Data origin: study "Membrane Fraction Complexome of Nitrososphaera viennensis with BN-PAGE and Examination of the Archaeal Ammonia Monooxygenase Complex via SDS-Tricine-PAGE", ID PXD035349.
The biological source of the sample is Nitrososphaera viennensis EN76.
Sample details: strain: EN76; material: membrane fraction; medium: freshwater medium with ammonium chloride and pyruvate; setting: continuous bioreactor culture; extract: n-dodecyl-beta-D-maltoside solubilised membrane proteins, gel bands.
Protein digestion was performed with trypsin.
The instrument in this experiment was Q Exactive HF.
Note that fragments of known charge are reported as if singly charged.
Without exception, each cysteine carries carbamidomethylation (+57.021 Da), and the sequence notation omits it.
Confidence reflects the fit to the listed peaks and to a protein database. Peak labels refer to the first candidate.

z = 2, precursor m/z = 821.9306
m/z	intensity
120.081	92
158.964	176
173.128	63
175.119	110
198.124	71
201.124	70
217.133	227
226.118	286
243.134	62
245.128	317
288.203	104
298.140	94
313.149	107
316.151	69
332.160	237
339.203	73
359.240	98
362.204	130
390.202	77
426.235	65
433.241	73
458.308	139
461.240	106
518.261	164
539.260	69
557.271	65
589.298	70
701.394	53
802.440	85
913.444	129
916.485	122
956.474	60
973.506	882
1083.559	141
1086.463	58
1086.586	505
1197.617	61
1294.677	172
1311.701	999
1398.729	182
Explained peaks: 175.119 [y1 +R]; 288.203 [y2 +L]; 359.240 [y3 +A]; 458.308 [y4 +V]; 701.394 [y6 +QD]; 802.440 [y7 +T]; 916.485 [y8 +N]; 973.506 [y9 +G]; 1086.586 [y10 +L]; 1311.701 [y12 +PQ]; 1398.729 [y13 +S]; 245.128 [b2 +(+26)-FA]; 332.160 [b3 +S]; 557.271 [b5 +PQ]; 956.474 [y9-NH3]; 1197.617 [y11-NH3]; 1294.677 [y12-NH3]; 539.260 [b5-H2O]; 217.133 [a2]; 198.124 [internal PQ-CO]; 226.118 [internal PQ]; 313.149 [internal SPQ]; 339.203 [internal PQL]; 426.235 [internal SPQL]; 120.081 [immonium F]
Sequences that fit:
1. (+26)-FASPQLGNTQDVALR (prob. 0.85)
2. anything else (prob. 0.15)
Share of listed intensity explained: 78%
Backbone bonds with an ion: 11 of 14
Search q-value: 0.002
From protein: ABC uptake transporter, substrate-binding protein (NVIE_024150, A0A060HND3)
Location: 160-174
Observed mass: 1641.847 Da
Stretches of unproven order: F1-A2, P4-Q5, Q10-D11